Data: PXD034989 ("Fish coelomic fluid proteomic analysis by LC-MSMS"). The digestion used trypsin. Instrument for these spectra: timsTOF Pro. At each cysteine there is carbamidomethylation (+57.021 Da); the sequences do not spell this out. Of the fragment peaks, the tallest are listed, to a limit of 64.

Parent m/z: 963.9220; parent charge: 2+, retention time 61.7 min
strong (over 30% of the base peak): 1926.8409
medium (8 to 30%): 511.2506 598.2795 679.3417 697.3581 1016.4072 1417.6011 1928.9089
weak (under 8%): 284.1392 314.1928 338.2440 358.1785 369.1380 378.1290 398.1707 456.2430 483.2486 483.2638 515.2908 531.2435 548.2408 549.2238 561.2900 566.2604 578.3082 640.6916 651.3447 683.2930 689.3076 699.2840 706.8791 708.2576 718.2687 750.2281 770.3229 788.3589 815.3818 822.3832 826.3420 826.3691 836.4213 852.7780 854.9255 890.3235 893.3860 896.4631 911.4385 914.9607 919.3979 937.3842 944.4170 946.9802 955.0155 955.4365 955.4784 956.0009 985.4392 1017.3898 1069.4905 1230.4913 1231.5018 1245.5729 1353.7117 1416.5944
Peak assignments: y5 (683.2930), y6 (770.3229), y8 (1016.4072), y10 (1230.4913), y12 (1416.5944), b4 (398.1707), b5 (511.2506), b6 (598.2795), b7 (697.3581), b9 (911.4385), y9-H2O 2+ (549.2238), b7-H2O (679.3417), precursor (1926.8409), y10 M+1 (1231.5018)
Proposed sequence: GPQDISVDVDMSEYSER [good, 90%]
PTMs: none
Formula: C79H123N21O33S
Calculated monoisotopic mass: 1925.8313 Da
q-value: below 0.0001
Observed mass: 1925.829 Da
Residues the ladder does not order: G1-D4, D8-V9, D10-M11, E13-R17